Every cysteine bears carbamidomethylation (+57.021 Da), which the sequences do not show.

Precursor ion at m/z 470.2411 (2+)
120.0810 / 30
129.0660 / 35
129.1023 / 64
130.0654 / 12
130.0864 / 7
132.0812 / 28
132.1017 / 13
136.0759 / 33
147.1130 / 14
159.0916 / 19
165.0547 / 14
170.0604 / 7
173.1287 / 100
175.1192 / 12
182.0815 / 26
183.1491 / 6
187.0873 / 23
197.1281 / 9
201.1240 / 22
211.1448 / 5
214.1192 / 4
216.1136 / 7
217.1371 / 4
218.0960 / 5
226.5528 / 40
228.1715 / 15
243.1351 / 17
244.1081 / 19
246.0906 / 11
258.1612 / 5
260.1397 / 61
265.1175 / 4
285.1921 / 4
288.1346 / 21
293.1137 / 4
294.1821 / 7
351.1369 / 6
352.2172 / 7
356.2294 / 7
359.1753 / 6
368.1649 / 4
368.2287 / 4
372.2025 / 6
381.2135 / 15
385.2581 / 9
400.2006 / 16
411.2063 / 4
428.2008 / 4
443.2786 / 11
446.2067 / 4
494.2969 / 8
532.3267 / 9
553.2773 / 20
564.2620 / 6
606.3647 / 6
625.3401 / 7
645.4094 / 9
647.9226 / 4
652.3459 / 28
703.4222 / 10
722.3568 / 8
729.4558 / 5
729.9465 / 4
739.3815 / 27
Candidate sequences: {"TWVKGWY": "60%", "another sequence or form": "40%"}
Observed mass: 938.468 Da
Peak assignments: y1 = 182.0815, y2 = 368.1649, y4 = 553.2773, y5 = 652.3459, b2 = 288.1346, y6-NH3(2+) = 411.2063, a2 = 260.1397, VKG internal = 285.1921, KGW internal = 372.2025, Imm-Y = 136.0759, Imm-W = 159.0916

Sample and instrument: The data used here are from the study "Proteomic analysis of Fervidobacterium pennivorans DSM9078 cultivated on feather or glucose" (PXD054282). Biological source: Fervidobacterium pennivorans DSM 9078. Recorded for this sample: strain: DSM 9078; genome: CP003260. Enzymatic digestion was performed using trypsin. Data acquired on Orbitrap Exploris 480.